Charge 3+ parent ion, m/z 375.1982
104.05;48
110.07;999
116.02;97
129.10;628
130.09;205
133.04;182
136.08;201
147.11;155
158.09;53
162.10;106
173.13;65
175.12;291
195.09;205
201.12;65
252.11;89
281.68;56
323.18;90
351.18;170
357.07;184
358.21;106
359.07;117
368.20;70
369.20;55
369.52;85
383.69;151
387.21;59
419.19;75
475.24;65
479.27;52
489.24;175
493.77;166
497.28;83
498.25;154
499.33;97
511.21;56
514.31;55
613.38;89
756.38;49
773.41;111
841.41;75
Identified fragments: [(147.11, "y1"), (358.21, "y3"), (514.31, "y4"), (613.38, "y5"), (773.41, "y6"), (387.21, "y6 2+"), (493.77, "y9 2+"), (195.09, "b2"), (252.11, "b3"), (351.18, "b4"), (511.21, "b5"), (383.69, "b7 2+"), (489.24, "b9 2+"), (129.10, "y1-H2O"), (130.09, "y1-NH3"), (497.28, "y4-NH3"), (756.38, "y6-NH3"), (323.18, "a4"), (369.20, "precursor-H2O 3+"), (369.52, "precursor-NH3 3+"), (368.20, "internal RPN"), (110.07, "imm. H"), (133.04, "imm. C(cam)")]
Candidate: HGGVC[Carbamidomethyl]VRPNK
Confidence: very strong
Mods: carbamidomethylation on C5; Theoretical neutral mass: 1122.5716 Da; Error: +1.0 ppm; Cleavages seen: 8 of 9

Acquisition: Taxon: Homo sapiens. Recorded for this sample: strain: HUVEC; material: endothelial cell lysate immunoprecipitate; treatment: untreated; time: 0 min; extract: control IP (mouse IgG); method: nanoLC-MS/MS Q Exactive, label-free DDA. Peptides were generated by digestion with trypsin. Fragmentation type: HCD.